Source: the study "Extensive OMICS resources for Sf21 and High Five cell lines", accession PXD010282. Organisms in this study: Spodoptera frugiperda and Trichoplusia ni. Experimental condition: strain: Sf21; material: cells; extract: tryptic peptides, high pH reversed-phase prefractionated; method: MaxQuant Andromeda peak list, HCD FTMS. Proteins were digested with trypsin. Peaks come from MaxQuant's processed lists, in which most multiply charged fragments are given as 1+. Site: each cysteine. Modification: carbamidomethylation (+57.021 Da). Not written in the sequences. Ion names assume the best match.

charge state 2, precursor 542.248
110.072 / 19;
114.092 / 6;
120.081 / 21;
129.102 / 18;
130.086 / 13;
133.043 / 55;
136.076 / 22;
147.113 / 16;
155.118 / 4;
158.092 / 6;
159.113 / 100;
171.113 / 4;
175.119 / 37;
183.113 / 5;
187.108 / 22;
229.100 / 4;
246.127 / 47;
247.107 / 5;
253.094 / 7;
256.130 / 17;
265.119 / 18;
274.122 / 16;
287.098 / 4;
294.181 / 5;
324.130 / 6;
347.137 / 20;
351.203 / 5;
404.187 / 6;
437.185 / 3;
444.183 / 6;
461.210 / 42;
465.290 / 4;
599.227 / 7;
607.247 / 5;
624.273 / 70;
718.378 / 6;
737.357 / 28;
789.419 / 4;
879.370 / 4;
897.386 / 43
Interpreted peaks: 175.12 = y1 +R, 404.19 = y4 +GGD, 461.21 = y5 +G, 624.27 = y6 +Y, 737.36 = y7 +L, 897.39 = y8 +C, 187.11 = b2 +SV, 347.14 = b3 +C, 158.09 = y1-NH3, 444.18 = y5-NH3, 607.25 = y6-NH3, 879.37 = y8-H2O, 159.11 = a2, 246.13 = internal CL-CO, 274.12 = internal CL, 287.10 = internal GGGD, 437.19 = internal CLY, 133.04 = imm C(cam), 136.08 = imm Y
Suggested sequence: SVCLYGGGDR [99%]
Molecular formula: C44H70N14O16S
Calculated monoisotopic mass: 1082.4815 Da
Intensity explained: 73%
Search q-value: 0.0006
Observed mass: 1082.481 Da
Order taken from the database: S1-V2, G7-D9